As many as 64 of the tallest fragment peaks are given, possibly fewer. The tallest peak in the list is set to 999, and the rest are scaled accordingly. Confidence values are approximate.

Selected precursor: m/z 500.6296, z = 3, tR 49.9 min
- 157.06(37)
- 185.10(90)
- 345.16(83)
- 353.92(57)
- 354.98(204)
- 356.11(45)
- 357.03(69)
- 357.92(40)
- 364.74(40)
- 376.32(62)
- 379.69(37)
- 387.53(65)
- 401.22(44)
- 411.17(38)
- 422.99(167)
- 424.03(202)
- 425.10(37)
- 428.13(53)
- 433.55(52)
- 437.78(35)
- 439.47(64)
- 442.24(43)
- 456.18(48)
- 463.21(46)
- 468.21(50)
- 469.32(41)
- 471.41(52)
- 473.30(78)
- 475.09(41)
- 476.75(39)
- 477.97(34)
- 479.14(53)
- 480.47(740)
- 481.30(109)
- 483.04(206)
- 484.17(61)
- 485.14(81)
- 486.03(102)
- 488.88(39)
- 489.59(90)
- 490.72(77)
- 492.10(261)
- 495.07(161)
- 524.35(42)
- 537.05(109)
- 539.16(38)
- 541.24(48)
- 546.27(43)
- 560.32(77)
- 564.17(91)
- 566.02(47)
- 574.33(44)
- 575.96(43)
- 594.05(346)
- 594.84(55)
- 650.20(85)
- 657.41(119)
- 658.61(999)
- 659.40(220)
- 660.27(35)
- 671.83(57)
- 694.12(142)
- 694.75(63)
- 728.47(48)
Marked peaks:
ion	m/z
y5^2+	422.99
y6^2+ +D	480.47
y7^2+ +I	537.05
y8^2+ +N	594.05
y9^2+ +E	658.61
y10^2+ +A	694.12
b2 +LA	185.10
b5 +ENI	541.24
b9^2+	485.14
Putative peptide: LAENIDAQLK(tmt)R [near certain, 99%]
PTMs: a TMT 6/10/11-plex tag on K10; Formula: C62[13C]4H115N18[15N]O20; Monoisotopic mass: 1498.8670 Da; Share of listed intensity explained: 40%; Backbone bonds with an ion: 7 of 10; Source protein: Nuclear pore glycoprotein p62 (NUP62, P37198); Residues: 436-446; Observed mass: 1498.867 Da

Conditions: The origin of the sample is Homo sapiens. Chemoproteomic target identification for a tau-aggregate clearing compound: SH-SY5Y cells were treated with photoaffinity/alkyne probe compounds with or without excess competitor compound, and probe-labelled proteins were enriched and quantified by TMT multiplexing. The study aims to find the protein targets (e.g. ER thioredoxin-domain proteins) that mediate tau aggregate clearance. The sample: strain: SH-SY5Y; material: cell lysate; extract: streptavidin enrichment of probe-labelled proteins. The peptides result from digestion with trypsin. MS instrument: Orbitrap Fusion Lumos | fragmentation: CID. MS2 resolution: low (0.5 m/z tolerance).